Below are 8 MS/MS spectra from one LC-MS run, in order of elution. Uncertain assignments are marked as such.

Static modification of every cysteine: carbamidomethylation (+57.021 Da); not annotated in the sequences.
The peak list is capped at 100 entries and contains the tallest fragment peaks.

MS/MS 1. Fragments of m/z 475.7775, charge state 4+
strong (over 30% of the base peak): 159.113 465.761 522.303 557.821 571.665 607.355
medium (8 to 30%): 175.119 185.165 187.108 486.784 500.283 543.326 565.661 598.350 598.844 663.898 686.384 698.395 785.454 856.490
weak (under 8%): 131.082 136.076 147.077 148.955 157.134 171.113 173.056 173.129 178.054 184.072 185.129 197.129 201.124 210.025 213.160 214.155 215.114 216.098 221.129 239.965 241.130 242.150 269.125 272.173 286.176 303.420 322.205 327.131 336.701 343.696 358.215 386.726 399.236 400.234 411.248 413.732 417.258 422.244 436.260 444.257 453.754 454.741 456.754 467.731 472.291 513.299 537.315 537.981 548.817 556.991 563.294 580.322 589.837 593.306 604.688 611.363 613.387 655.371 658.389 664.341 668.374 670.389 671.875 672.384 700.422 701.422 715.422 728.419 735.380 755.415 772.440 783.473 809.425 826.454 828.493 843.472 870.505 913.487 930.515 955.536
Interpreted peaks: 175.119 y1 +R, 272.173 y2 +P, 715.422 y6, 358.215 y6++, 422.244 y7++ +Q, 930.515 y8 +S, 465.761 y8++, 522.303 y9++ +L, 557.821 y10++ +A, 607.355 y11++ +V, 671.875 y12++ +E, 728.419 y13++ +L, 537.981 y14+++ +R, 571.665 y15+++ +T, 604.688 y16+++ +V, 187.108 b2 +SV, 444.257 b4 +TR, 686.384 b6 +LE, 343.696 b6++, 785.454 b7 +V, 856.490 b8 +A, 411.248 y3-NH3, 611.363 y5-NH3, 698.395 y6-NH3, 826.454 y7-NH3, 413.732 y7-NH3++, 913.487 y8-NH3, 456.754 y8-H2O++, 513.299 y9-H2O++, 548.817 y10-H2O++, 598.350 y11-H2O++, 598.844 y11-NH3++, 668.374 b6-H2O, 159.113 a2, 658.389 a6, 828.493 a8, 157.134 internal AL-CO, 171.113 internal VA, 173.129 internal VT-CO, 185.129 internal AL, 201.124 internal VT, 216.098 internal SQ, 399.236 internal RLE, 500.283 internal TRLE
Leading candidate: SVTRLEVALSQSSLRPR via the M+1 peak
Match confidence: 0.99
Mods: none; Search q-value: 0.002; Precursor neutral mass: 1899.081 Da (M+1 peak)

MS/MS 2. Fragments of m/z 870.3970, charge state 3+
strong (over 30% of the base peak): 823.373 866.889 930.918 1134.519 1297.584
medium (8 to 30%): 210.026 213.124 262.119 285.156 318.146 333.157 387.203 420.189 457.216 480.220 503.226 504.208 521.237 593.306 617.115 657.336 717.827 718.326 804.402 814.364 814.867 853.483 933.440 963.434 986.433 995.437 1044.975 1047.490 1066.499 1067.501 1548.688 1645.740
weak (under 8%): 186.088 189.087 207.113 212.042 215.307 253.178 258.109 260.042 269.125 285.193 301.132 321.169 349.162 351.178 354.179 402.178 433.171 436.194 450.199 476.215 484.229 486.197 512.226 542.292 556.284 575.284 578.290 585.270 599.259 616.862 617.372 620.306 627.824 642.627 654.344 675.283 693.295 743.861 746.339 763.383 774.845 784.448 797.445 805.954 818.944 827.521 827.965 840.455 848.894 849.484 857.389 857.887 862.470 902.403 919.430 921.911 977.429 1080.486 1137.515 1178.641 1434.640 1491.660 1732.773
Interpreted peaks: 457.216 y4, 556.284 y5 +V, 657.336 y6 +T, 804.402 y7 +F, 933.440 y8 +E, 1047.490 y9 +N, 1134.519 y10 +S, 1297.584 y11 +Y, 1434.640 y12 +H, 717.827 y12++, 1491.660 y13 +G, 746.339 y13++, 1548.688 y14 +G, 774.845 y14++, 1645.740 y15 +P, 823.373 y15++, 1732.773 y16 +S, 866.889 y16++, 902.403 y17++ +A, 930.918 y18++ +G, 995.437 y19++ +E, 1044.975 y20++ +V, 1080.486 y21++ +A, 1137.515 y22++ +N, 189.087 b2 +TS, 450.199 b4 +FN, 521.237 b5 +A, 620.306 b6 +V, 814.364 y15-H2O++, 814.867 y15-NH3++, 857.887 y16-H2O++, 921.911 y18-H2O++, 986.433 y19-H2O++, 318.146 b3-H2O, 433.171 b4-NH3, 503.226 b5-H2O, 504.208 b5-NH3, 186.088 internal NA, 258.109 internal EGA, 262.119 internal FN, 285.156 internal NAV, 301.132 internal HY, 333.157 internal FNA, 349.162 internal PGGH, 420.189 internal SFNA, 512.226 internal PGGHY, 599.259 internal PGGHYS, 718.326 y12++ isotope
Leading candidate: TSFNAVEGASPGGHYSNEFTVD(-18.01)NAR
Match confidence: 0.85
Mods: dehydration on D22; Precursor error: +4.3 ppm; Precursor neutral mass: 2608.169 Da

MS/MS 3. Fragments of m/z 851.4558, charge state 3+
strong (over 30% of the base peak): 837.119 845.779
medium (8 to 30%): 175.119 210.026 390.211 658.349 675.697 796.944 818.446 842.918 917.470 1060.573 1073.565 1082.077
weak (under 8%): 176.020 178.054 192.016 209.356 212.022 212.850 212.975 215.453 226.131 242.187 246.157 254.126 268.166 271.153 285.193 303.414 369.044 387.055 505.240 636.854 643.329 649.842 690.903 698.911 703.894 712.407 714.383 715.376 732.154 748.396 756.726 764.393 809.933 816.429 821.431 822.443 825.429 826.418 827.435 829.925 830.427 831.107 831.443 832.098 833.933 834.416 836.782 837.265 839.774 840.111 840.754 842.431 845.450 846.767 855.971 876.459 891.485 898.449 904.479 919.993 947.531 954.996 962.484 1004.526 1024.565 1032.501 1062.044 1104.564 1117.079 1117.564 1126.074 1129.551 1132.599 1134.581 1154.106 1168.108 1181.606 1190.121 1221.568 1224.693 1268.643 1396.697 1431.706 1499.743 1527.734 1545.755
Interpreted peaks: 175.119 y1 +R, 390.211 y3 +SQ, 505.240 y4 +D, 715.376 y6 +PL, 816.429 y7 +T, 917.470 y8 +T, 1032.501 y9 +D, 1129.551 y10 +P, 643.329 y11++ +R, 764.393 y13++ +LE, 1134.581 y19++, 756.726 y19+++, 285.193 b2 +LK(+43.01), 712.407 b11++, 818.446 b13++ +PD, 1024.565 b17++, 1082.077 b18++ +D, 1396.697 y12-H2O, 833.933 y14-NH3++, 898.449 y15-NH3++, 954.996 y16-NH3++, 1004.526 y17-NH3++, 1062.044 y18-NH3++, 1126.074 y19-NH3++, 268.166 b2-NH3, 703.894 b11-NH3++, 809.933 b13-NH3++, 1073.565 b18-NH3++, 1117.079 b19-NH3++, 845.450 parent-H2O+++, 845.779 parent-NH3+++
Leading candidate: LK(+43.01)QDVLERLERPDTTPLDSQR
Match confidence: 0.60
Next best: (+43.01)-LKQDVLERLERPDTTPLDSQR [0.25]
The fragments leave the site open.
Precursor neutral mass: 2551.346 Da

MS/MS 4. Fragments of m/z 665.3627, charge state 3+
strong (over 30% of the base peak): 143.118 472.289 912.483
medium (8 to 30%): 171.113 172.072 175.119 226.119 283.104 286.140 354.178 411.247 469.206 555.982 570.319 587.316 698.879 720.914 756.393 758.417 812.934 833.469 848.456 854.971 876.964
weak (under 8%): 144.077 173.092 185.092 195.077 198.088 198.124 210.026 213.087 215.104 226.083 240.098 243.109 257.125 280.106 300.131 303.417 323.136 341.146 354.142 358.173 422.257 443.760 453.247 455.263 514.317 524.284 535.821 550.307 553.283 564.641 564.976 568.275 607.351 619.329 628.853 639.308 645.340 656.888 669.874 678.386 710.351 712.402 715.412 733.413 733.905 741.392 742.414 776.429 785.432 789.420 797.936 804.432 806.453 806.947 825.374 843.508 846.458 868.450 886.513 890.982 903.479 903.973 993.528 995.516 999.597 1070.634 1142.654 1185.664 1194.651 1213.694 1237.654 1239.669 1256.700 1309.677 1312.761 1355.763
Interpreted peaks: 175.119 y1 +R, 472.289 y4 +PSI, 587.316 y5 +D, 758.417 y6 +K(+43.01), 886.513 y7 +K, 443.760 y7++, 999.597 y8 +L, 1070.634 y9 +A, 535.821 y9++, 1185.664 y10 +D, 1256.700 y11 +A, 628.853 y11++, 1355.763 y12 +V, 678.386 y12++, 742.414 y13++ +Q, 806.453 y14++ +Q, 854.971 y15++ +P, 570.319 y15+++, 912.483 y16++ +D, 171.113 b2 +AV, 286.140 b3 +D, 639.308 b6 +PQQ, 455.263 y4-NH3, 741.392 y6-NH3, 1239.669 y11-NH3, 669.874 y12-NH3++, 733.413 y13-H2O++, 733.905 y13-NH3++, 797.936 y14-NH3++, 846.458 y15-NH3++, 903.479 y16-H2O++, 903.973 y16-NH3++, 143.118 a2, 185.092 internal PS, 198.124 internal PQ-CO, 213.087 internal DP, 215.104 internal VD, 226.119 internal PQ, 257.125 internal QQ, 341.146 internal DPQ, 354.178 internal PQQ, 453.247 internal PQQV, 469.206 internal DPQQ, 524.284 internal PQQVA, 806.947 y14++ isotope
Leading candidate: AVDPQQVADALKK(+43.01)DPSIR
Match confidence: 0.80
Next best: AVDPQQVADALK(+43.01)KDPSIR [0.10]
The fragments leave the site open.
Precursor neutral mass: 1993.066 Da

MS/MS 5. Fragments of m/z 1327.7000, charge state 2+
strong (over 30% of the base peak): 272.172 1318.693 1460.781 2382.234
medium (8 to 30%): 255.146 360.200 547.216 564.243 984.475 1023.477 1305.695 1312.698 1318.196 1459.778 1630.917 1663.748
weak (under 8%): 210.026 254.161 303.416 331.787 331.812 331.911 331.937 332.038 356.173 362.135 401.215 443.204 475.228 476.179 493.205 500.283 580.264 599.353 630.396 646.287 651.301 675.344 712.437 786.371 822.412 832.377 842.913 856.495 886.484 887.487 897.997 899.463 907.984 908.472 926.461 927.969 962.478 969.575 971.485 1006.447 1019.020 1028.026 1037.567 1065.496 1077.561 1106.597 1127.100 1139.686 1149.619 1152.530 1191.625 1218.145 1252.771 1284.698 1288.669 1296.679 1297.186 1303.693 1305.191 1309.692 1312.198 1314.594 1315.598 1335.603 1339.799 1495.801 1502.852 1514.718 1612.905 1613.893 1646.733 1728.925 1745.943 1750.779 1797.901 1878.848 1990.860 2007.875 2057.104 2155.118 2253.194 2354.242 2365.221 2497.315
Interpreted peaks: 272.172 y2 +PR, 401.215 y3 +E, 500.283 y4 +V, 599.353 y5 +V, 712.437 y6 +L, 856.495 y8 +GS, 969.575 y9 +L, 1139.686 y11 +GL, 1252.771 y12 +L, 1339.799 y13 +S, 1502.852 y14 +Y, 1630.917 y15 +Q, 1745.943 y16 +D, 1037.567 y19++ +ATR, 1149.619 y21++ +SH, 1218.145 y22++ +H, 356.173 b3 +AFH, 443.204 b4 +S, 580.264 b5 +H, 651.301 b6 +A, 1023.477 b9 +TRD, 1314.594 b11 +QY, 1514.718 b13 +SL, 786.371 b14++ +G, 842.913 b15++ +L, 1797.901 b16 +L, 899.463 b16++, 927.969 b17++ +G, 971.485 b18++ +S, 1028.026 b19++ +L, 1077.561 b20++ +V, 2253.194 b21 +V, 1127.100 b21++, 2382.234 b22 +E, 1191.625 b22++, 254.161 y2-H2O, 255.146 y2-NH3, 1612.905 y15-H2O, 1613.893 y15-NH3, 1728.925 y16-NH3, 2057.104 y19-NH3, 1006.447 b9-NH3, 962.478 b18-H2O++, 1019.020 b19-H2O++, 2365.221 b22-NH3, 2354.242 a22, 1318.196 parent-H2O++, 1318.693 parent-NH3++, 1315.598 b11 isotope
Leading candidate: AFHSHATRDQYSLGLLGSLVVEPR via the M+1 peak
Match confidence: 0.99
Mods: none; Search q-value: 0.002; Precursor neutral mass: 2653.385 Da (M+1 peak)

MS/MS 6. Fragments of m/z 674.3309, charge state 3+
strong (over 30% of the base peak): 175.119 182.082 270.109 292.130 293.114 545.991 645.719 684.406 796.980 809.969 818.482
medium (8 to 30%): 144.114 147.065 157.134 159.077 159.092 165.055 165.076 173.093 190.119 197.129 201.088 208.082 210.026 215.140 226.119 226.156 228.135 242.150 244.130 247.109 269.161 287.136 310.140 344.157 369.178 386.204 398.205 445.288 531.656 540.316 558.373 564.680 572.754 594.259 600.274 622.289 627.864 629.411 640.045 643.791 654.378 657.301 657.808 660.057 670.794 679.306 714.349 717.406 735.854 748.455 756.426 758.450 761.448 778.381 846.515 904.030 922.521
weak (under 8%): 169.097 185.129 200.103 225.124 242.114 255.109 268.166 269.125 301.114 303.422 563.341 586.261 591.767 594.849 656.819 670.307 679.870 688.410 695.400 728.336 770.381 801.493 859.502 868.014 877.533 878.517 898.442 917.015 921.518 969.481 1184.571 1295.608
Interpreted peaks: 182.082 y1 +Y, 310.140 y2 +Q, 159.077 b2 +SA, 287.136 b3 +Q, 344.157 b4 +G, 594.259 b11++, 643.791 b12++ +V, 679.306 b13++ +A, 735.854 b14++ +L, 292.130 y2-H2O, 293.114 y2-NH3, 269.125 b3-H2O, 270.109 b3-NH3, 670.307 b13-H2O++, 670.794 b13-NH3++
Leading candidate: SAQGDK(+43.01)ADSFHVALQLQY
Match confidence: 0.70
Precursor neutral mass: 2019.971 Da

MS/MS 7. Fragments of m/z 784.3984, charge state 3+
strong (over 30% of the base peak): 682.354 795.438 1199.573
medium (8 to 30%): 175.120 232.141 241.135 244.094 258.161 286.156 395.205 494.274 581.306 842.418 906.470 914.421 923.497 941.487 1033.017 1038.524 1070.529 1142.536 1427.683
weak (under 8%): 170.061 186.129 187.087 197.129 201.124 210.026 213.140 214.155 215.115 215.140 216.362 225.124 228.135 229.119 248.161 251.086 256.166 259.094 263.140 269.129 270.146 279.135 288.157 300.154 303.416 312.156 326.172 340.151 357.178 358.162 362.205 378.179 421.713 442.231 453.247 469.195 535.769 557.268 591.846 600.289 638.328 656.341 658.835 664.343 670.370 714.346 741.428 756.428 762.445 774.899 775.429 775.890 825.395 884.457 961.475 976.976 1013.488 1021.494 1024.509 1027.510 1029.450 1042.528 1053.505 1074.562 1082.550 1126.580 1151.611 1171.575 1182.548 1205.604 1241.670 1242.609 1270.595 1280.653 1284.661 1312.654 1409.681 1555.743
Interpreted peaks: 175.120 y1 +R, 232.141 y2 +G, 395.205 y3 +Y, 494.274 y4 +V, 581.306 y5 +S, 682.354 y6 +T, 795.438 y7 +I, 923.497 y8 +Q, 1038.524 y9 +D, 1151.611 y10 +L, 1280.653 y11 +E, 1033.017 y18++, 1082.550 y19++ +V, 286.156 b2 +WV, 670.370 b5 +LDR, 842.418 b7 +GD, 421.713 b7++, 941.487 b8 +V, 1070.529 b9 +E, 535.769 b9++, 1199.573 b10 +E, 600.289 b10++, 1312.654 b11 +L, 1427.683 b12 +D, 714.346 b12++, 1555.743 b13 +Q, 215.115 y2-NH3, 378.179 y3-NH3, 664.343 y6-H2O, 906.470 y8-NH3, 453.247 y8-H2O++, 1021.494 y9-NH3, 1024.509 y18-NH3++, 825.395 b7-NH3, 1053.505 b9-NH3, 1182.548 b10-NH3, 258.161 a2, 1042.528 a9, 1171.575 a10, 1284.661 a11, 197.129 internal IT-H2O, 201.124 internal LD-CO, 215.140 internal IT, 229.119 internal LD, 244.094 internal DQ, 259.094 internal EE, 263.140 internal VY, 270.146 internal TSV-H2O, 288.157 internal TSV, 340.151 internal VEE-H2O, 357.178 internal LDQ, 358.162 internal VEE
Leading candidate: WVLDRGDVEELDQITSVYGR via the M+1 peak
Match confidence: 0.99
Mods: none; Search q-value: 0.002; Precursor neutral mass: 2350.173 Da (M+1 peak)

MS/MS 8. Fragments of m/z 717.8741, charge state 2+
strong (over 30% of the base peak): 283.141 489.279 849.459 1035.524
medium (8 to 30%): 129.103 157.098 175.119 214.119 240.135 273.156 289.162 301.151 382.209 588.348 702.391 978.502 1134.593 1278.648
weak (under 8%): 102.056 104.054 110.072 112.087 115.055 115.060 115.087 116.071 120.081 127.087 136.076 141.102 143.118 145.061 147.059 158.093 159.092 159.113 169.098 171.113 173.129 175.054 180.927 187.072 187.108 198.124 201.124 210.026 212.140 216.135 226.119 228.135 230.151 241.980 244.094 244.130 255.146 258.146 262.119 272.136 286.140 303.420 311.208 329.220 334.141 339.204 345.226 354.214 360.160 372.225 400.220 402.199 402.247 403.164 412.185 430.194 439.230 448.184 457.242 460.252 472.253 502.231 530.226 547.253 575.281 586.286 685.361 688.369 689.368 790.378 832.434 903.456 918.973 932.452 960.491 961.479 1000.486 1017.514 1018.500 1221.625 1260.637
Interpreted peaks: 175.119 y1 +R, 289.162 y2 +N, 402.247 y3 +L, 489.279 y4 +S, 588.348 y5 +V, 702.391 y6 +N, 849.459 y7 +F, 978.502 y8 +E, 1035.524 y9 +G, 1134.593 y10 +V, 1221.625 y11 +S, 1278.648 y12 +G, 157.098 b1 +(+43.01)-L, 214.119 b2 +G, 301.151 b3 +S, 400.220 b4 +V, 457.242 b5 +G, 586.286 b6 +E, 158.093 y1-NH3, 272.136 y2-NH3, 472.253 y4-NH3, 685.361 y6-NH3, 832.434 y7-NH3, 960.491 y8-H2O, 961.479 y8-NH3, 1017.514 y9-H2O, 1018.500 y9-NH3, 283.141 b3-H2O, 382.209 b4-H2O, 439.230 b5-H2O, 129.103 a1, 273.156 a3, 372.225 a4, 145.061 internal GS, 159.113 internal SV-CO, 169.098 internal SV-H2O, 173.129 internal SL-CO, 187.072 internal GE, 187.108 internal SV, 201.124 internal SL, 226.119 internal GSV-H2O, 228.135 internal LN, 244.130 internal GSV, 262.119 internal FN, 286.140 internal VGE, 334.141 internal GEF, 448.184 internal GEFN, 102.056 imm(E), 112.087 imm(R-NH3), 120.081 imm(F)
Leading candidate: (+43.01)-LGSVGEFNVSLNR
Match confidence: 0.90
Mods: carbamylation on the N-terminus; Precursor error: +5.1 ppm; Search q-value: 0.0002; Precursor neutral mass: 1433.734 Da

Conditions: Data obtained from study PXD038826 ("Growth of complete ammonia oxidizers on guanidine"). Sample from Candidatus Nitrospira inopinata. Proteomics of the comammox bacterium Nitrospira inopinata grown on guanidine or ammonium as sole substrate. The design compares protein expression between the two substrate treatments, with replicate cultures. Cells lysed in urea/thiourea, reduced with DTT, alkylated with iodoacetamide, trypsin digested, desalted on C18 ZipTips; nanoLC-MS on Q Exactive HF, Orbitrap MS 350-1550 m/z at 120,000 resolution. Digested with trypsin. MS/MS on Q Exactive HF, fragmentation by HCD.